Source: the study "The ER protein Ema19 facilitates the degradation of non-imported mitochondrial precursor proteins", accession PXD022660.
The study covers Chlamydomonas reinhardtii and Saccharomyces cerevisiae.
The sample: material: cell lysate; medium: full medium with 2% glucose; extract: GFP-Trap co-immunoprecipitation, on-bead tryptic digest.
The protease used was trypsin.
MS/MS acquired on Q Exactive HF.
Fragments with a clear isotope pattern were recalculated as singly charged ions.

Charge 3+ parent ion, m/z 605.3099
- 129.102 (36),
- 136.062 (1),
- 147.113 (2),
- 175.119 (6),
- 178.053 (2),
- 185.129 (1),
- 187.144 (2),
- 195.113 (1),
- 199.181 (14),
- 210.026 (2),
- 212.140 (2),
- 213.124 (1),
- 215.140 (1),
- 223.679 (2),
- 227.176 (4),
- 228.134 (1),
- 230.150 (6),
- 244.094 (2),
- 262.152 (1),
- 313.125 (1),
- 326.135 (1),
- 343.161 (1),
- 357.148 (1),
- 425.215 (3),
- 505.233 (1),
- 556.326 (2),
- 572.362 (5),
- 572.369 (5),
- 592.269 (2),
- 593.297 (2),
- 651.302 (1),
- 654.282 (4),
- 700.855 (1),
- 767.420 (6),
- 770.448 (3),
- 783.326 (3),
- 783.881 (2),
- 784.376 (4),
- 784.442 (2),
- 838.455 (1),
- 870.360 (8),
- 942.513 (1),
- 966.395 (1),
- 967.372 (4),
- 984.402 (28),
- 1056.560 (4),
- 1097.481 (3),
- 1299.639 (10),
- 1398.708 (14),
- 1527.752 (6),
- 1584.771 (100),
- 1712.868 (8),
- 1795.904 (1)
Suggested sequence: TKGEVNENSAPDLQRR (99%)
Intensity explained: 56%
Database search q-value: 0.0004
Protein's organism: Saccharomyces cerevisiae
Residues the ladder does not order: S9-A10, P11-D12, L13-R15
Peak identities: 175.119 = y1; 212.140 = b2-H2O; 213.124 = b2-NH3; 230.150 = b2; 244.094 = int(NE); 343.161 = int(EVN); 572.362 = y4; 593.297 = y10^2+; 767.420 = y6-NH3; 783.881 = y14-H2O^2+; 784.376 = y14-NH3^2+; 784.442 = y6; 838.455 = y7-NH3; 942.513 = y8; 1056.560 = y9; 1299.639 = y11; 1398.708 = y12; 1527.752 = y13; 1584.771 = y14; 1712.868 = y15